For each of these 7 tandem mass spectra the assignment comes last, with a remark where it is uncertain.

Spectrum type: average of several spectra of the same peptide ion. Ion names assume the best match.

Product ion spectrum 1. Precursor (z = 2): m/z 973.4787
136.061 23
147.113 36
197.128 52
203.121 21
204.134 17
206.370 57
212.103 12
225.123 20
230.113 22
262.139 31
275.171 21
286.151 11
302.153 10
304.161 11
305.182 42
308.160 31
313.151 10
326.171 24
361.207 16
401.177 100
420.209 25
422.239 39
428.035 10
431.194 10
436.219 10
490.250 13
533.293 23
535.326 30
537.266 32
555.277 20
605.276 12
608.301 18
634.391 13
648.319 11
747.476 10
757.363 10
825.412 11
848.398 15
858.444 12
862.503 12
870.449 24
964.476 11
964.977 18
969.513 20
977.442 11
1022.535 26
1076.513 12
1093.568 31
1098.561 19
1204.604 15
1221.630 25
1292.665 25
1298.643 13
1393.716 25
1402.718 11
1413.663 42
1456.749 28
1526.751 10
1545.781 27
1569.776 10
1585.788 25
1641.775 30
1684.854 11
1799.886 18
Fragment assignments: 147.113 -> y1; 204.134 -> y2; 305.182 -> y3; 420.209 -> y4; 533.293 -> y5; 648.319 -> y6; 848.398 -> y8; 977.442 -> y9; 1076.513 -> y10; 1545.781 -> y14; 286.151 -> b2; 401.177 -> b3; 757.363 -> b6; 870.449 -> b7; 969.513 -> b8; 1098.561 -> b9; 1298.643 -> b11; 1413.663 -> b12; 1526.751 -> b13; 1641.775 -> b14; 964.476 -> p-H2O 2+; 964.977 -> p-H2O 2+ isotope
Possible sequences:
  REN[Deamidated]GLWIVEAEDIDTGK	high, 99%

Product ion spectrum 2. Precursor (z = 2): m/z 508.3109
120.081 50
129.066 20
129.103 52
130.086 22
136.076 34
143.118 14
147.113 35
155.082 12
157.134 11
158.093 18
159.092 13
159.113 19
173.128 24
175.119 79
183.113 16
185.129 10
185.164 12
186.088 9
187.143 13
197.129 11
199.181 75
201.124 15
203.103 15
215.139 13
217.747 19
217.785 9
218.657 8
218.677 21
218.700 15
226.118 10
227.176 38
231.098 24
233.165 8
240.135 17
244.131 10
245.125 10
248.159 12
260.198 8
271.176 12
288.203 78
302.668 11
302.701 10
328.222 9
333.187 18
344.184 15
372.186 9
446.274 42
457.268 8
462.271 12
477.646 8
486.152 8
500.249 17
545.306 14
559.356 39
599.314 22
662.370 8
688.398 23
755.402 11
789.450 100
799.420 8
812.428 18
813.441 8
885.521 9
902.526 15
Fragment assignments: 175.119 -> y1; 333.187 -> y3; 446.274 -> y4; 559.356 -> y5; 688.398 -> y6; 789.450 -> y7; 902.526 -> y8; 227.176 -> b2; 328.222 -> b3; 457.268 -> b4; 158.093 -> y1-NH3; 245.125 -> y2-NH3; 271.176 -> y5-H2O 2+; 885.521 -> y8-NH3; 199.181 -> a2; 344.184 -> internal LTE
Possible sequences:
  [Methyl]-VLTEIIASR	high, 99%

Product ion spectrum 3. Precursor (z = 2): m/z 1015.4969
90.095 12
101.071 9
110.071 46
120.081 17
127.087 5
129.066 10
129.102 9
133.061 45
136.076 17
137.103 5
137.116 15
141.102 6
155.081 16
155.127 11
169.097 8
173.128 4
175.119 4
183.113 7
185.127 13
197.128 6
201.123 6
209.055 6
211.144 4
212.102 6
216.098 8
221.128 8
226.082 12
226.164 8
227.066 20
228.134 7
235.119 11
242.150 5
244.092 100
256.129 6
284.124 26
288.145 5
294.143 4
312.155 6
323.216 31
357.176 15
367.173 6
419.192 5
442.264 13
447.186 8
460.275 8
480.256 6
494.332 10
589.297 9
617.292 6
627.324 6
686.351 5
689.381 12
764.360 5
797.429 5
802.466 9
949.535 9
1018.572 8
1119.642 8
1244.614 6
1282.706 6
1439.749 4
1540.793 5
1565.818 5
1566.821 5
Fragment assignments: 244.092 -> b2; 357.176 -> b3; 201.123 -> y2-H2O; 1540.793 -> y15-H2O; 226.082 -> b2-H2O; 227.066 -> b2-NH3; 216.098 -> a2; 284.124 -> internal PGE; 367.173 -> internal GTAH; 447.186 -> internal PGEY; 617.292 -> internal PGEYGL; 101.071 -> imm(Q); 110.071 -> imm(H); 120.081 -> imm(F); 136.076 -> imm(Y)
Possible sequences:
  DQLN[Deamidated]PGEYGLFLGTAHPAK[Deamidated]	low, 60%

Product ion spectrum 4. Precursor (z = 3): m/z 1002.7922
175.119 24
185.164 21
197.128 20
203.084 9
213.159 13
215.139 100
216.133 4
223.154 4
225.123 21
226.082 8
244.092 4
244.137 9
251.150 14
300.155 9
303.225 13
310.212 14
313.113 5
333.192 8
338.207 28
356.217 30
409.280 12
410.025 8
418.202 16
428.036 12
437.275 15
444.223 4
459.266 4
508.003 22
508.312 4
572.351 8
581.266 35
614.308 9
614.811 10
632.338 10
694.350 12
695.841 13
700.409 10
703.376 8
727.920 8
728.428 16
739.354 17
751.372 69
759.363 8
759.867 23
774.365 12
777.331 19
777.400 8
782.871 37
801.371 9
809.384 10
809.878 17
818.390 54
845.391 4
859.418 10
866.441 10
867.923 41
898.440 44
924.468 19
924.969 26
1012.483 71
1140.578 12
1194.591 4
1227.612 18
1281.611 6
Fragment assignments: 175.119 -> y1; 418.202 -> y3; 581.266 -> y4; 694.350 -> y5; 751.372 -> y6; 898.440 -> y7; 1012.483 -> y8; 1140.578 -> y9; 1227.612 -> y10; 614.308 -> y10 2+; 695.841 -> y11 2+; 759.867 -> b14-H3PO4 2+; 338.207 -> internal ELI-H2O; 356.217 -> internal ELI; 614.811 -> y10 2+ isotope
Possible sequences:
  AFAAMHKELIVAS[Phospho]S[Phospho]YSKNFGLYNER	fairly high, 85%

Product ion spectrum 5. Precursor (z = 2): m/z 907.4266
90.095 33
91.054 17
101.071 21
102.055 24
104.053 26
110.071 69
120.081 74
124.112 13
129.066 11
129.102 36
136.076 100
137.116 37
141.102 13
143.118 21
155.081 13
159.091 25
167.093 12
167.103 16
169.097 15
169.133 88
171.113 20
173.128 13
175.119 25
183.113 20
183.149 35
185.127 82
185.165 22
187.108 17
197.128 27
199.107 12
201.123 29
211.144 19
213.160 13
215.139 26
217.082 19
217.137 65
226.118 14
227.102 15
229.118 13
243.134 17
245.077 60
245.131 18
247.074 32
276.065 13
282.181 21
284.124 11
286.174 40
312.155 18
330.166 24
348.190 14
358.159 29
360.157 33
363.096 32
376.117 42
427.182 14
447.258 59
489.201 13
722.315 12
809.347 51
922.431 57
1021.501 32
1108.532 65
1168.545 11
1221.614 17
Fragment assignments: 245.131 -> b2; 360.157 -> b3; 489.201 -> b4; 809.347 -> y5-NH3; 1108.532 -> y8-NH3; 217.137 -> a2; 102.055 -> imm(E); 104.053 -> imm(M); 136.076 -> imm(Y)
Possible sequences:
  IMDELSVISC[Carbamidomethyl]D[Carbamidomethyl]VYR[Carbamidomethyl]	low, 55%
  HIDSLTEEEENWRR	very low, 5%

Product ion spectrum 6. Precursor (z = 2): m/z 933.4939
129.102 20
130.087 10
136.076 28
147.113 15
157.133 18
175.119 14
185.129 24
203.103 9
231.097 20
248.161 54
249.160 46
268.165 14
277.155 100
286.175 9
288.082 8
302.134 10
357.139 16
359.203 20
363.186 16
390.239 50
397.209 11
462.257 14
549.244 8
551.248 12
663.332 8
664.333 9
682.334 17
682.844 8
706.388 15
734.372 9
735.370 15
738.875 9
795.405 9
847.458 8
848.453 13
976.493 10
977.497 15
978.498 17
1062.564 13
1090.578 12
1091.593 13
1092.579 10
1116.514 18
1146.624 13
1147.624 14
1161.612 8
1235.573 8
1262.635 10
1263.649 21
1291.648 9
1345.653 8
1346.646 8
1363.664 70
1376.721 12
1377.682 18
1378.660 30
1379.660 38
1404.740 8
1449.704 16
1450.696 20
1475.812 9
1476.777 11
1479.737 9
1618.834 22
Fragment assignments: 147.113 -> y1; 248.161 -> y2; 1363.664 -> y12; 682.334 -> y12 2+; 738.875 -> y13 2+; 277.155 -> b2; 390.239 -> b3; 1618.834 -> b14; 129.102 -> y1-H2O; 130.087 -> y1-NH3; 1345.653 -> y12-H2O; 1346.646 -> y12-NH3; 249.160 -> a2; 136.076 -> imm(Y); 682.844 -> y12 2+ isotope
Possible sequences:
  YLLLPNNPNMVIVDTK with a sodium ion in place of a proton (+21.982 Da); the site is not settled	fairly high, 90%

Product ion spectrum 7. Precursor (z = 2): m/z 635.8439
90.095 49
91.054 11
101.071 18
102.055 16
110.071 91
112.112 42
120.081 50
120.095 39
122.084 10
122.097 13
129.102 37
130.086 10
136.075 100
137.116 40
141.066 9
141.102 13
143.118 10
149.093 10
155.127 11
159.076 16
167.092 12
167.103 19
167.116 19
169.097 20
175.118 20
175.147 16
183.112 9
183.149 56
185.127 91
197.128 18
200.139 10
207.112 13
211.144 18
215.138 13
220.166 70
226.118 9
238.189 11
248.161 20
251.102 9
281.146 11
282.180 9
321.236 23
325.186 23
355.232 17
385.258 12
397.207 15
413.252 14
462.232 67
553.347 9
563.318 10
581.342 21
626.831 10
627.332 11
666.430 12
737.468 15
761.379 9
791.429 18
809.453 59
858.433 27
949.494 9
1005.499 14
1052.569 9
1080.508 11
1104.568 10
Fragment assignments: 185.127 -> y1; 462.232 -> y3; 761.379 -> y6; 858.433 -> y7; 1005.499 -> y8; 1104.568 -> y9; 413.252 -> b3; 581.342 -> b5; 809.453 -> b7; 167.116 -> y1-H2O; 238.189 -> a2; 385.258 -> a3; 553.347 -> a5; 627.332 -> p-NH3 2+; 282.180 -> internal PAI; 397.207 -> internal PAID; 120.081 -> imm(F); 136.075 -> imm(Y)
Possible sequences:
  R[Label:13C(6)15N(4)]VFPAIDYNR[Label:13C(6)15N(4)]	high, 99%

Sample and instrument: Origin (species): Escherichia coli. Fragmentation was done with HCD.